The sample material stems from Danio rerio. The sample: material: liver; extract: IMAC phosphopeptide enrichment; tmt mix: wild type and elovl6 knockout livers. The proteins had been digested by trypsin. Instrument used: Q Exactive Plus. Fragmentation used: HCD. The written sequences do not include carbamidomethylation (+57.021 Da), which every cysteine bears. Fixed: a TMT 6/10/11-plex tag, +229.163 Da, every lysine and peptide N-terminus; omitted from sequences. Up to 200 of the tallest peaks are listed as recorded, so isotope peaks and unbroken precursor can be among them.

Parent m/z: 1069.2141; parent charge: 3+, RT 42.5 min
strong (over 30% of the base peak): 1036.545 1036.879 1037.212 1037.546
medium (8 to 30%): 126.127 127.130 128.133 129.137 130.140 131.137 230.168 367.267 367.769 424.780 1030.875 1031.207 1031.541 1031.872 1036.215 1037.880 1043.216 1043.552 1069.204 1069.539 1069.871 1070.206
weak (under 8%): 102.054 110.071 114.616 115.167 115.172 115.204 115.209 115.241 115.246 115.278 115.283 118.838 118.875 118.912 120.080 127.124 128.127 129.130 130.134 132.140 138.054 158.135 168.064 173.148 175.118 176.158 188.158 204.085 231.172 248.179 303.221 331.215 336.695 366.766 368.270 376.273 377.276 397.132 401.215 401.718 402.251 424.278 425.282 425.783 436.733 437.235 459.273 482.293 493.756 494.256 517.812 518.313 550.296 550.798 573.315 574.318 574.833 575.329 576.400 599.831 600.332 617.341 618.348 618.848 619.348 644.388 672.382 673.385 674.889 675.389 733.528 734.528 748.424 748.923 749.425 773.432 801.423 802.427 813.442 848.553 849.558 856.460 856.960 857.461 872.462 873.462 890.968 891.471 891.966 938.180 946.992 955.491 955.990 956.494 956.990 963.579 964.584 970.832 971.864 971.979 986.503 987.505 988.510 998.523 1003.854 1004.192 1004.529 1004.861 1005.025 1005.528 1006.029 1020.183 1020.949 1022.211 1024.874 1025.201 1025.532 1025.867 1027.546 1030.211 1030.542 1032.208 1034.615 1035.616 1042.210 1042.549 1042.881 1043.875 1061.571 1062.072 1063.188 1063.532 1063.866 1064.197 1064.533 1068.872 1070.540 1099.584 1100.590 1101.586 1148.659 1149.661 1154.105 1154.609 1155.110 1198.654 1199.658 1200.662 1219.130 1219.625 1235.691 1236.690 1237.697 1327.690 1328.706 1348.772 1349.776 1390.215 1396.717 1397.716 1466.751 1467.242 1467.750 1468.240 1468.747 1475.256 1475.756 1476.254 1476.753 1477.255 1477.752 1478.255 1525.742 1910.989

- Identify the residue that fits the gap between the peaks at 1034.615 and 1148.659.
  Gap 114.044: asparagine (N), residue mass 114.043.

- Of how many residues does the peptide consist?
  Length: 23 residues.

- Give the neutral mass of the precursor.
  3204.620 Da, obtained as 3 × (m/z − 1.00728).

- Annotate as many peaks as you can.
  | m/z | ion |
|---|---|
| 376.273 | y1 +K |
| 733.528 | y2 +K |
| 367.267 | y2^2+ |
| 848.553 | y3 +D |
| 424.780 | y3^2+ |
| 963.579 | y4 +D |
| 482.293 | y4^2+ |
| 1034.615 | y5 +A |
| 517.812 | y5^2+ |
| 1148.659 | y6 +N |
| 574.833 | y6^2+ |
| 1235.691 | y7 +S |
| 618.348 | y7^2+ |
| 1348.772 | y8 +L |
| 674.889 | y8^2+ |
| 748.424 | y9^2+ +F |
| 856.460 | y11^2+ +SE |
| 331.215 | b1 +T |
| 402.251 | b2 +A |
| 459.273 | b3 +G |
| 573.315 | b4 +N |
| 672.382 | b5 +V |
| 801.423 | b6 +E |
| 872.462 | b7 +A |
| 986.503 | b8 +N |
| 1099.584 | b9 +L |
| 1198.654 | b10 +V |
| 1327.690 | b11 +E |
| 890.968 | y12-H3PO4^2+ |
| 955.491 | y13-H3PO4^2+ |
| 1061.571 | y15-H3PO4^2+ |
| 1154.105 | y17-H3PO4^2+ |
| 1396.717 | b12-H3PO4 |
| 303.221 | a1 |
| 644.388 | a5 |
| 773.432 | a6 |
| 1036.545 | precursor-H3PO4^3+ |
| 1063.532 | precursor-NH3^3+ |
| 1069.204 | precursor^3+ |
| 102.054 | immonium E |
| 120.080 | immonium F |
| 230.168 | tag ion |
| 126.127 | reporter |
| 127.124 | reporter |
| 127.130 | reporter |
| 128.127 | reporter |
| 128.133 | reporter |
| 129.130 | reporter |
| 129.137 | reporter |
| 130.134 | reporter |
| 130.140 | reporter |
| 131.137 | reporter |
| 132.140 | reporter M+1 |
| 231.172 | tag ion M+1 |
| 367.769 | y2^2+ M+1 |
| 368.270 | y2^2+ M+2 |
| 377.276 | y1 M+1 |
| 425.282 | y3^2+ M+1 |
| 425.783 | y3^2+ M+2 |
| 518.313 | y5^2+ M+1 |
| 574.318 | b4 M+1 |
| 575.329 | y6^2+ M+1 |
| 618.848 | y7^2+ M+1 |
| 619.348 | y7^2+ M+2 |
| 673.385 | b5 M+1 |
| 675.389 | y8^2+ M+1 |
| 734.528 | y2 M+1 |
| 748.923 | y9^2+ M+1 |
| 749.425 | y9^2+ M+2 |
| 802.427 | b6 M+1 |
| 849.558 | y3 M+1 |
| 856.960 | y11^2+ M+1 |
| 857.461 | y11^2+ M+2 |
| 873.462 | b7 M+1 |
| 891.471 | y12-H3PO4^2+ M+1 |
| 891.966 | y12-H3PO4^2+ M+2 |
| 955.990 | y13-H3PO4^2+ M+1 |
| 956.494 | y13-H3PO4^2+ M+2 |
| 956.990 | y13-H3PO4^2+ M+3 |
| 964.584 | y4 M+1 |
| 987.505 | b8 M+1 |
| 988.510 | b8 M+2 |
| 1035.616 | y5 M+1 |
| 1036.879 | precursor-H3PO4^3+ M+1 |
| 1037.212 | precursor-H3PO4^3+ M+2 |
| 1037.546 | precursor-H3PO4^3+ M+3 |
| 1062.072 | y15-H3PO4^2+ M+1 |
| 1063.866 | precursor-NH3^3+ M+1 |
| 1064.197 | precursor-NH3^3+ M+2 |
| 1064.533 | precursor-NH3^3+ M+3 |
| 1069.539 | precursor^3+ M+1 |
| 1069.871 | precursor^3+ M+2 |
| 1070.206 | precursor^3+ M+3 |
| 1100.590 | b9 M+1 |
| 1101.586 | b9 M+2 |
| 1149.661 | y6 M+1 |
| 1154.609 | y17-H3PO4^2+ M+1 |
| 1155.110 | y17-H3PO4^2+ M+2 |
| 1199.658 | b10 M+1 |
| 1200.662 | b10 M+2 |
| 1236.690 | y7 M+1 |
| 1237.697 | y7 M+2 |
| 1349.776 | y8 M+1 |
| 1397.716 | b12-H3PO4 M+1 |

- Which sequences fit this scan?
  TAGNVEANLVES[Phospho]SEFLSNADDKK
Est. probability: 95%
Close rivals: TAGNVEANLVESS[Phospho]EFLSNADDKK (5%)
Positional isomers that this scan does not fully resolve.